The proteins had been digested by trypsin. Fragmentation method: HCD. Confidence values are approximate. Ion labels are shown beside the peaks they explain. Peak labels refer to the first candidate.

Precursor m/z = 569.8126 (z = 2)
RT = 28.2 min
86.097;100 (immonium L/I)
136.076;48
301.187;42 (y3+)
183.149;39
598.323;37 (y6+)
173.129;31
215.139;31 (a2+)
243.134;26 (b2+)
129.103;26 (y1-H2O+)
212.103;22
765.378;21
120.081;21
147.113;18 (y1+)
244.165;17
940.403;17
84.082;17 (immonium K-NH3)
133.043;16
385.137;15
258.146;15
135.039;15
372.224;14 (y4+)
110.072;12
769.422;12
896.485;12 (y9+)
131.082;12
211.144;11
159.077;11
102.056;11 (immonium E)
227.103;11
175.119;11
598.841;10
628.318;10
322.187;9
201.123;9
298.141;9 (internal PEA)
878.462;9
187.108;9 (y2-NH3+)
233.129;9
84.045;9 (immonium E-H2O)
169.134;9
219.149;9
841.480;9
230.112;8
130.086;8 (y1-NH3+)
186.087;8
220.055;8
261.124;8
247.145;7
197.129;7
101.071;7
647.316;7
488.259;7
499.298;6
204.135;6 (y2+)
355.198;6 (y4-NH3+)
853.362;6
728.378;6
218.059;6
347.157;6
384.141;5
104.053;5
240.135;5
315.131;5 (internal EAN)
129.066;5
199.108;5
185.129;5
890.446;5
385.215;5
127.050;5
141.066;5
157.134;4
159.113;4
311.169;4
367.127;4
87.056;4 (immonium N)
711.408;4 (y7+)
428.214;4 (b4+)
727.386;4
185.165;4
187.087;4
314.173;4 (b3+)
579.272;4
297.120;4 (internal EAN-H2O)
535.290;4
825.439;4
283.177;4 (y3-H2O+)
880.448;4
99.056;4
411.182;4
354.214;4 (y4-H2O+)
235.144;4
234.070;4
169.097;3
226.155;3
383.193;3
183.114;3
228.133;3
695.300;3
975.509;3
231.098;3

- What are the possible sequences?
  LEANLPEAPGK
Match confidence: almost certain, 99%

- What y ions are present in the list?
  y1, y2, y3, y4, y6, y7 and y9.

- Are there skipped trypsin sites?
  None present.

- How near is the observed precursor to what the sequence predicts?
  A theoretical m/z of 569.8088 puts the error at +6.7 ppm.

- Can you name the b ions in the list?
  b2, b3 and b4.